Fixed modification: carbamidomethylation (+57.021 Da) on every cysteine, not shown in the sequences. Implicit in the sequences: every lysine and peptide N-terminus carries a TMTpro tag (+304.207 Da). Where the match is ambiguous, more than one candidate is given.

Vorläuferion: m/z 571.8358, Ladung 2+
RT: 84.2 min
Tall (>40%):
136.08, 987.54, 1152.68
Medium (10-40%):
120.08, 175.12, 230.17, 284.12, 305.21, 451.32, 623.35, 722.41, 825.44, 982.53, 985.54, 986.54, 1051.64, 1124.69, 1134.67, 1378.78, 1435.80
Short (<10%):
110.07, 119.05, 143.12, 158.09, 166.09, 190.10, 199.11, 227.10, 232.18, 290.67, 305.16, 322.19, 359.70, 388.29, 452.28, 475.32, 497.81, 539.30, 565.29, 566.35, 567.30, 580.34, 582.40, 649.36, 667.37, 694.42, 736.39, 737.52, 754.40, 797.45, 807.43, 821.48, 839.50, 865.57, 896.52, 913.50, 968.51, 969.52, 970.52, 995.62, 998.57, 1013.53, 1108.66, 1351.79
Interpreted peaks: y1 = 175.12; y2 = 322.19; b4 = 623.35; b5 = 722.41; b6 = 821.48; y1-NH3 = 158.09; y2-NH3 = 305.16; a5 = 694.42; imm. F = 120.08; whole tag = 305.21
Leading candidate: GGFGVVFR (fairly confident, 90%)
Molecular formula: C48[13C]7H84N12[15N]2O12; Calculated monoisotopic mass: 1141.6569 Da; Bond coverage: 4 of 7; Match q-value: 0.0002; Order not fixed by the main ion series: G1-G4

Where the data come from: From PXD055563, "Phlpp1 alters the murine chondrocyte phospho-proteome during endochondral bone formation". The sample originates from Mus musculus. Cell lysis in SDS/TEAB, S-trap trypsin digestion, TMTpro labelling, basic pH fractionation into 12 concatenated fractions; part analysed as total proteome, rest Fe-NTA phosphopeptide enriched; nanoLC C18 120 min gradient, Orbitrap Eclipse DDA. Sample details: material: chondrocytes; extract: total protein (unenriched); fraction: 03. Cleaved with trypsin.